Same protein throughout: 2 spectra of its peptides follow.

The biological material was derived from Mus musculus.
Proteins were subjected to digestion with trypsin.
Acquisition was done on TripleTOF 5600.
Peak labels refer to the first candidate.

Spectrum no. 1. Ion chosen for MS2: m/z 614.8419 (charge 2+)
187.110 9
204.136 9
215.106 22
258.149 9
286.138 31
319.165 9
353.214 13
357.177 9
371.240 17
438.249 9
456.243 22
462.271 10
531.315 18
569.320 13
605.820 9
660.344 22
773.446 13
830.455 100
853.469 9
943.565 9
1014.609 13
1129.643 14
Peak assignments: a2 187.110, y2 204.136, b2 215.106, a3 258.149, b3 286.138, y3 319.165, internal-DAIG 357.177, b5 456.243, y5 531.315, b6 569.320, y6 660.344, y7 773.446, y8 830.455
Peptide call: VDAIGLEIVDGK (99%)

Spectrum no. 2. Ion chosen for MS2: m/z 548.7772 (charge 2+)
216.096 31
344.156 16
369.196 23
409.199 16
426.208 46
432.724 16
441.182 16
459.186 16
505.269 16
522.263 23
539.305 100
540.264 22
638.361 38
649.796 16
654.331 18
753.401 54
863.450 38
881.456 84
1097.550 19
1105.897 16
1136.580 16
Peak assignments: b2 216.096, b3 344.156, y3 369.196, y4-NH3 409.199, y8-NH3++ 432.724, b4 459.186, y9++ 505.269, y5 539.305, precursor-NH3++ 540.264, y6 638.361, y7 753.401, y8-H2O 863.450, y8 881.456
Peptide call: SQQDVLGGHR (99%)

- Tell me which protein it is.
  Laminin subunit alpha-1 (Lama1, P19137).